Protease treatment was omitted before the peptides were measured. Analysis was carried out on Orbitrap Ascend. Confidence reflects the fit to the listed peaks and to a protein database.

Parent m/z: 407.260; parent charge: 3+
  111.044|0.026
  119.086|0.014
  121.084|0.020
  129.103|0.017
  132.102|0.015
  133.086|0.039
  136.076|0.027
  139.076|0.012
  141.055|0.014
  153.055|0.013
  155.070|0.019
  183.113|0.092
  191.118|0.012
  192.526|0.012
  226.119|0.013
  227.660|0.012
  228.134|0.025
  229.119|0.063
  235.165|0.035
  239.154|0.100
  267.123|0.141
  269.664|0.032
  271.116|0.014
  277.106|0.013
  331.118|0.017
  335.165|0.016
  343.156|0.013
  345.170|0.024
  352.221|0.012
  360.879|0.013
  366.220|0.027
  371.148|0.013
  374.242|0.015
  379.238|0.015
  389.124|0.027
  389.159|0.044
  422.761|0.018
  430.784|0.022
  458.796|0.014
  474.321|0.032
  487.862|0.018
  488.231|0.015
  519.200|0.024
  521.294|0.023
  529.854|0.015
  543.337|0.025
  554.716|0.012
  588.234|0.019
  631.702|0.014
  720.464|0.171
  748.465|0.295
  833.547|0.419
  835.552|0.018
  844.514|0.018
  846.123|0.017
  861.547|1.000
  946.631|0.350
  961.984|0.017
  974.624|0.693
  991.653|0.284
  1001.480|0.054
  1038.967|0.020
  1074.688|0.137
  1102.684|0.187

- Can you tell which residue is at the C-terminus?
  Valine, i.e. V.

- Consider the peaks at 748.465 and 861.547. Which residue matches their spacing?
  Difference 113.082, in line with leucine or isoleucine (L/I) (residue mass 113.084).

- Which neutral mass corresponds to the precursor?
  Take the m/z, subtract 1.00728, multiply what remains by 3, and you get 1218.758 Da.

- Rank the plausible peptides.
  RPRQPLLLQV
Assignment confidence: 95%

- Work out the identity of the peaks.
  internal QP 226.119, y(2)-H2O 228.134, y(2)-NH3 229.119, b(4)++ 269.664, b(6)-NH3++ 366.220, b(7)-NH3++ 422.761, b(4)-NH3 521.294, b(9)-NH3++ 543.337, a(6) 720.464, b(6) 748.465, a(7) 833.547, b(7)-NH3 844.514, b(7) 861.547, a(8) 946.631, b(8) 974.624, a(9) 1074.688, b(9) 1102.684

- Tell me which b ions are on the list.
  b4, b6, b7, b8 and b9.

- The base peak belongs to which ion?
  The peak at m/z 861.547 is assigned to b(7), which represents the first 7 residues (RPRQPLL), charge 1+.